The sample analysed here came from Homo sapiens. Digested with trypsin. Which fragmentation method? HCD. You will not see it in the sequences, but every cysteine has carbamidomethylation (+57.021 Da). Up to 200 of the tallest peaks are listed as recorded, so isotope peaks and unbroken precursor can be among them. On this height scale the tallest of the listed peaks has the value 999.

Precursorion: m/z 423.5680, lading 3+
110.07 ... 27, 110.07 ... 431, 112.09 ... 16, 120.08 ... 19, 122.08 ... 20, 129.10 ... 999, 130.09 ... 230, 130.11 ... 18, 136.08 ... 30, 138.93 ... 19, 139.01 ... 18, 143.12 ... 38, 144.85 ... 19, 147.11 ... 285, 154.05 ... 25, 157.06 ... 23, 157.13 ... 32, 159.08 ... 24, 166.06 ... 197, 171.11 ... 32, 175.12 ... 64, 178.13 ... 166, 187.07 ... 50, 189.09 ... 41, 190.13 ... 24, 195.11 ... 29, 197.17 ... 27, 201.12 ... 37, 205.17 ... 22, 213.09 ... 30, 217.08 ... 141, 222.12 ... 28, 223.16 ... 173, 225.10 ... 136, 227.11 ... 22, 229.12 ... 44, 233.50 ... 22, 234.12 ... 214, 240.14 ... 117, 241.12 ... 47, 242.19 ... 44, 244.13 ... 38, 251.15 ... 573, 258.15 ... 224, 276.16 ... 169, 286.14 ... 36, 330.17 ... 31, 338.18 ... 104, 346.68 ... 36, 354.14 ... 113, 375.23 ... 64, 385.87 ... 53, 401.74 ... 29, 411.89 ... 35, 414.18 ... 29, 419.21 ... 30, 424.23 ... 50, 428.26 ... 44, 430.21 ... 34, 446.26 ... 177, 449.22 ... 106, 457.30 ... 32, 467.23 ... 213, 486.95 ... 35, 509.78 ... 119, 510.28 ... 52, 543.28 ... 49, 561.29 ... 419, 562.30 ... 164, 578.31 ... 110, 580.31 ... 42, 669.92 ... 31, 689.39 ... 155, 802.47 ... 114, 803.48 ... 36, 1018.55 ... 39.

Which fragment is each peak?
110.07 is Imm-H, 129.10 is y1-H2O, 130.09 is y1-NH3, 130.11 is y1-H2O iso1, 143.12 is internal AV-CO, 147.11 is y1, 159.08 is internal DA-CO, 171.11 is internal AV, 187.07 is internal DA, 189.09 is internal SE-CO, 201.12 is internal VE-CO, 217.08 is internal SE, 223.16 is a2, 225.10 is internal HS, 229.12 is internal VE, 242.19 is internal LK, 244.13 is internal KD, 251.15 is b2, 258.15 is y2-H2O, 276.16 is y2, 330.17 is internal SEL, 338.18 is b3, 354.14 is internal HSE, 375.23 is y3, 385.87 is y10+++, 401.74 is y7++, 428.26 is y4-H2O, 446.26 is y4, 449.22 is b4-H2O, 467.23 is b4, 509.78 is y9++, 510.28 is y9++ iso1, 543.28 is y5-H2O, 561.29 is y5, 562.30 is y5 iso1, 578.31 is y10++, 580.31 is b5, 689.39 is y6, 802.47 is y7, 803.48 is y7 iso1, 1018.55 is y9

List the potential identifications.
LHSELKDAVEK (confidence 0.99)